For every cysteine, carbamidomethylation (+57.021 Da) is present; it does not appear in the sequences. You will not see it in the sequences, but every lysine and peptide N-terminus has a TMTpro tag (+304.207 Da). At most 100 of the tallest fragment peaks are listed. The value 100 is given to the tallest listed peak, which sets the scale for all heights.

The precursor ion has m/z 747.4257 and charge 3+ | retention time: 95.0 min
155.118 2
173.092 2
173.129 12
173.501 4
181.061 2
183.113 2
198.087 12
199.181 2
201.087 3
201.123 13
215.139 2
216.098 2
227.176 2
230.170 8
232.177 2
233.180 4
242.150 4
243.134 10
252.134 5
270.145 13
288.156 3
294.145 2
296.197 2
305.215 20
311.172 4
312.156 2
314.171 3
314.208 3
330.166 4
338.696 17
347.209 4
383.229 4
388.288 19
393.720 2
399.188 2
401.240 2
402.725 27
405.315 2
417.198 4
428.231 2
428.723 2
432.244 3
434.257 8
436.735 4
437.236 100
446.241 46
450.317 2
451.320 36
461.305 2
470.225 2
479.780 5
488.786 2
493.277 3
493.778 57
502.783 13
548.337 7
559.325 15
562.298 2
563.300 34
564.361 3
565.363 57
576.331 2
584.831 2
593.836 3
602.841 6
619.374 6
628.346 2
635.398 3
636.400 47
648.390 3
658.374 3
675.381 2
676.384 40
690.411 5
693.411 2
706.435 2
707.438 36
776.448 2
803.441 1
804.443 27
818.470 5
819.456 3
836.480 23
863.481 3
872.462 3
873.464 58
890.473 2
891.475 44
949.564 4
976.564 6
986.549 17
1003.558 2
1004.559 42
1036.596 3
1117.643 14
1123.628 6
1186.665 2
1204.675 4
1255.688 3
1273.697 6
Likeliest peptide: EELQSLISSLEAANK - 99%
Calculated monoisotopic mass: 2239.2557 Da | Mass error: -0.2 ppm | Intensity explained: 62% | Cleavages seen: 14 of 14 | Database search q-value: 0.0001 | Protein match: COMM domain containing 8 (Commd8, B0K015) | Protein positions: 173-187 | Observed mass: 2239.255 Da
Identified fragments:
- 451.320: y1
- 565.363: y2
- 636.400: y3
- 707.438: y4
- 836.480: y5
- 949.564: y6
- 1036.596: y7
- 1123.628: y8
- 434.257: b1
- 563.300: b2
- 676.384: b3
- 804.443: b4
- 891.475: b5
- 1004.559: b6
- 1117.643: b7
- 1204.675: b8
- 548.337: y2-NH3
- 619.374: y3-NH3
- 690.411: y4-NH3
- 818.470: y5-H2O
- 819.456: y5-NH3
- 658.374: b3-H2O
- 873.464: b5-H2O
- 986.549: b6-H2O
- 1186.665: b8-H2O
- 1273.697: b9-H2O
- 648.390: a3
- 776.448: a4
- 863.481: a5
- 976.564: a6
- 173.092: EA-CO internal
- 173.129: SL-CO internal
- 183.113: SL-H2O internal
- 198.087: QS-H2O internal
- 199.181: LI-CO internal
- 201.087: EA internal
- 201.123: SL internal
- 215.139: EL-CO internal
- 216.098: QS internal
- 227.176: LI internal
- 242.150: LQ internal
- 243.134: EL internal
- 270.145: ISS-H2O internal
- 288.156: ISS internal
- 296.197: SLI-H2O internal
- 312.156: SLE-H2O internal
- 314.171: LEA internal
- 314.208: SLI internal
- 330.166: SLE internal
- 401.240: SLIS internal
- 417.198: SSLE internal
- 305.215: intact tag

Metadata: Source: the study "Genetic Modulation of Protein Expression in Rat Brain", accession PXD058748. Organism of origin: Rattus norvegicus. Sample conditions: material: whole brain. Digestion of the proteins employed trypsin. The instrument was Orbitrap Fusion, and the fragmentation method was HCD.